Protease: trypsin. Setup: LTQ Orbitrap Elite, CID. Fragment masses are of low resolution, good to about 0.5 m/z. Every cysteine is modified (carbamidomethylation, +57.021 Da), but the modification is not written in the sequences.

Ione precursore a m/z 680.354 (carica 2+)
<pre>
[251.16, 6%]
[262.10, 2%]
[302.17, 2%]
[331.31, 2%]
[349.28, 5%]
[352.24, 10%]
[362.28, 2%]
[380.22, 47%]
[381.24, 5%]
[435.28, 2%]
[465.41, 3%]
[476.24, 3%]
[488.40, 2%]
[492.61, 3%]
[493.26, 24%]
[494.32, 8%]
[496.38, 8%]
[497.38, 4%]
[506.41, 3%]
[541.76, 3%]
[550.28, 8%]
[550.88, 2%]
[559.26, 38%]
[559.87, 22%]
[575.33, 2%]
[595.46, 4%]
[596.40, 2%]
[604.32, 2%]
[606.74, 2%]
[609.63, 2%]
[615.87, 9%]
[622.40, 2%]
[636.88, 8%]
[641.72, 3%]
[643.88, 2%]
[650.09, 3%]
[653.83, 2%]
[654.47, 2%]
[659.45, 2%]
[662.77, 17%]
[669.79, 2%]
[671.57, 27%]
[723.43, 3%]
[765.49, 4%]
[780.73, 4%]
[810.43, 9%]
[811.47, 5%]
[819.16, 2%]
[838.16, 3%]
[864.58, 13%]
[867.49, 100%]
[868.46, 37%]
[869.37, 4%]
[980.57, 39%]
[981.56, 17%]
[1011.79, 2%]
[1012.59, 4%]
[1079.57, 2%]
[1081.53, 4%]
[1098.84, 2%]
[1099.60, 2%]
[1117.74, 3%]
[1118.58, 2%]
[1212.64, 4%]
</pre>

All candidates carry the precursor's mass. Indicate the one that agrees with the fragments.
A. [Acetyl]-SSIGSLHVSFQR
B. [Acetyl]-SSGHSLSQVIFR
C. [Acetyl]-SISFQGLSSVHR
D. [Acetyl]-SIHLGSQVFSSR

Choose D, [Acetyl]-SIHLGSQVFSSR. Matched b and y fragment ions: 2 for A, 4 for B, 5 for C and 21 for D.

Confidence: 0.99
Peak annotations: 867.49 -> y8, 380.22 -> b3, 980.57 -> y9, 559.26 -> y10²⁺, 868.46 -> y8+i, 671.57 -> precursor-H2O²⁺, 493.26 -> b4, 981.56 -> y9+i, 864.58 -> b8, 352.24 -> a3, 810.43 -> y7, 615.87 -> y11²⁺, 494.32 -> b4+i, 496.38 -> y4, 550.28 -> b5, 349.28 -> y3, 381.24 -> b3+i, 811.47 -> y7+i, 595.46 -> y5, 765.49 -> b7, 1212.64 -> y11-H2O, 1081.53 -> b10-NH3, 723.43 -> y6, 1117.74 -> y10, 465.41 -> a4, 1118.58 -> y10+i, 331.31 -> y3-H2O, 1099.60 -> y10-H2O, 262.10 -> y2